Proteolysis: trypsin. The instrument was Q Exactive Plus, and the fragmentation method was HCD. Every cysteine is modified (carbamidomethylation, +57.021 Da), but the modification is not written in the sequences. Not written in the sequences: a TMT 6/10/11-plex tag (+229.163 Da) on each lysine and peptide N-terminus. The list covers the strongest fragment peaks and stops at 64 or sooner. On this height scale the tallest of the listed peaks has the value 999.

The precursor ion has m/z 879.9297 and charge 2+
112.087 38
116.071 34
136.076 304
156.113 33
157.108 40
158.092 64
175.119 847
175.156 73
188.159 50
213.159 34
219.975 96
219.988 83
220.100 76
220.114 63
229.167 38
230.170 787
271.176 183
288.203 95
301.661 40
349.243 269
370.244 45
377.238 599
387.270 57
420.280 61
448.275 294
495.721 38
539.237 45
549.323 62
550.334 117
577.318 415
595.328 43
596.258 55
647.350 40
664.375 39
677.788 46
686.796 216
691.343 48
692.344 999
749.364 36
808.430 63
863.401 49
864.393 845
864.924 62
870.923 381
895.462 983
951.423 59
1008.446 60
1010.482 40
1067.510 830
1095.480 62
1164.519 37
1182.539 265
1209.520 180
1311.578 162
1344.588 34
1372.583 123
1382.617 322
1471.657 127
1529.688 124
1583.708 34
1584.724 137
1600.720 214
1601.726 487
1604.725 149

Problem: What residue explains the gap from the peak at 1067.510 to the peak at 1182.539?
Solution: The gap comes to 115.029. The residue that fits is asparagine (N) with deamidation, residue mass 115.027.

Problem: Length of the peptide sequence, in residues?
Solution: Residue count: 14.

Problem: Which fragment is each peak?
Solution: [(175.12, "y1"), (288.20, "y2"), (387.27, "y3"), (550.33, "y4"), (664.38, "y5"), (808.43, "y7"), (895.46, "y8"), (1010.48, "y9"), (1067.51, "y10"), (1182.54, "y11"), (1311.58, "y12"), (1382.62, "y13"), (377.24, "b1"), (448.28, "b2"), (577.32, "b3"), (692.34, "b4"), (749.36, "b5"), (864.39, "b6"), (951.42, "b7"), (1008.45, "b8"), (1095.48, "b9"), (1209.52, "b10"), (1372.58, "b11"), (1471.66, "b12"), (1584.72, "b13"), (157.11, "y1-H2O"), (158.09, "y1-NH3"), (271.18, "y2-NH3"), (370.24, "y3-NH3"), (647.35, "y5-NH3"), (1164.52, "y11-H2O"), (349.24, "a1"), (420.28, "a2"), (549.32, "a3"), (1344.59, "a11"), (870.92, "p-H2O^2"), (213.16, "VI internal"), (112.09, "immonium R-NH3"), (136.08, "immonium Y"), (230.17, "intact tag")]

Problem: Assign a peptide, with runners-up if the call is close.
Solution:
#1 FAEN[Deamidated]GDSGSNYVIR (prob. 0.99)

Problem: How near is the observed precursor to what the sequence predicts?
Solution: Compared with the calculated m/z (879.9284), the error amounts to +1.4 ppm.

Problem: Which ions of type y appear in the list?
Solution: y1, y2, y3, y4, y5, y7, y8, y9, y10, y11, y12 and y13.

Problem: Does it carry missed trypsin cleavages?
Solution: It has none.

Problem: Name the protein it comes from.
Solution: Branched-chain amino acid ABC transporter substrate-binding protein (DQK91_04950, A0A6P1ZNW6), residues 345 to 358.